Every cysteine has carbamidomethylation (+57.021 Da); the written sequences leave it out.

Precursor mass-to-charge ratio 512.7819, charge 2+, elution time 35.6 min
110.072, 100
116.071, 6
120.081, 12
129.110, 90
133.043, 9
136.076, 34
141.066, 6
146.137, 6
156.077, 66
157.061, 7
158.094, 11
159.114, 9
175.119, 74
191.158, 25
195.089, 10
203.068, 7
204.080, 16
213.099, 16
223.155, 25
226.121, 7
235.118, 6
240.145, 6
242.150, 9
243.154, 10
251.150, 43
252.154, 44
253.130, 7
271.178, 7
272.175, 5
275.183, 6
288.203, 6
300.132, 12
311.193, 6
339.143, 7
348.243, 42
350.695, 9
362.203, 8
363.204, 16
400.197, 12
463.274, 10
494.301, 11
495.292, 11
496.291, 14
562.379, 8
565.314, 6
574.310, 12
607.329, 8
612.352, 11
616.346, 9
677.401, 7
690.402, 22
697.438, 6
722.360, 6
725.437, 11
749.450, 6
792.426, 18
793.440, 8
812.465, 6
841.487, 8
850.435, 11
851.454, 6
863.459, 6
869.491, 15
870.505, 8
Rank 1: RQDIVLSGH
Assignment confidence: secure
Alternative assignments: none
Elemental formula: C43H73N15O14
Calculated mass: 1023.5461 Da
Precursor error: +3.0 ppm
Matched intensity: 27%
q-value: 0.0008
Protein match: Kinesin-like protein KIF1A (KIF1A, Q12756)
Position in protein: 526-534
Taxon: Homo sapiens
Measured neutral mass: 1023.549 Da
Cleavage: one end was not made by the enzyme
Order not fixed by the main ion series: R1-D3, I4-V5
Explained peaks: 156.077 y(1); 213.099 y(2); 300.132 y(3); 400.197 b(3); 612.352 b(5); 725.437 b(6); 812.465 b(7); 869.491 b(8); 195.089 y(2)-H2O; 850.435 y(8)-H2O; 697.438 a(6); 110.072 H immonium

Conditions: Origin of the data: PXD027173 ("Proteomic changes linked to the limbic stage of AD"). The sample under study is from Homo sapiens. Conditions of this sample: material: brain tissue, entorhinal cortex; clinical group: Alzheimer's disease (Braak stage III-IV); extract: NAS-d3 chemical acetylation, unenriched peptides (global proteome and acetylome). Protease for the digest: trypsin. The peptide ions were fragmented by HCD; the mass spectrometer was Q Exactive HF.